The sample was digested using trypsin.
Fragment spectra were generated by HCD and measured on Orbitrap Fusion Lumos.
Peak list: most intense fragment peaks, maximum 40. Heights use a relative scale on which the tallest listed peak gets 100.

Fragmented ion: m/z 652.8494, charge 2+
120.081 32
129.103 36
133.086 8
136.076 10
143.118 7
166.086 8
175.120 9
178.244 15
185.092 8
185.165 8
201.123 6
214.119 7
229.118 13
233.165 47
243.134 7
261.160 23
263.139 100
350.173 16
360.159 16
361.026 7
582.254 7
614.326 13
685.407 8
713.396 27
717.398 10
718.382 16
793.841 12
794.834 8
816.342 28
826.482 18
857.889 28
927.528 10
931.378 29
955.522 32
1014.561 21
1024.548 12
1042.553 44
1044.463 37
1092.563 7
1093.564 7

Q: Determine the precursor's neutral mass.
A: The m/z less the proton mass (1.00728), all multiplied by 2, is 1303.684 Da.

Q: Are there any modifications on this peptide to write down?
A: No modifications to list.

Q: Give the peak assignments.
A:
  166.086 y1 +F
  263.139 y2 +P
  350.173 y3 +S
  614.326 b5
  713.396 b6 +V
  826.482 b7 +L
  955.522 b8 +E
  1042.553 b9 +S
  1024.548 b9-H2O
  927.528 a8
  1014.561 a9
  120.081 F immonium

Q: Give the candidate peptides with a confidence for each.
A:
* RDQTIVLESPF | high, 99%

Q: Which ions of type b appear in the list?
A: b5, b6, b7, b8 and b9.

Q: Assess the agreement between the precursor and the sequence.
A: The calculated m/z comes out at 652.8459, for an error of +5.4 ppm.

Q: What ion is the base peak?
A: The ion y2 gives the peak at m/z 263.139; it corresponds to the last 2 residues (PF), charge 1+.

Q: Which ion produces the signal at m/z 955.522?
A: Identity of m/z 955.522: b8 - the first 8 residues (RDQTIVLE), charge 1+.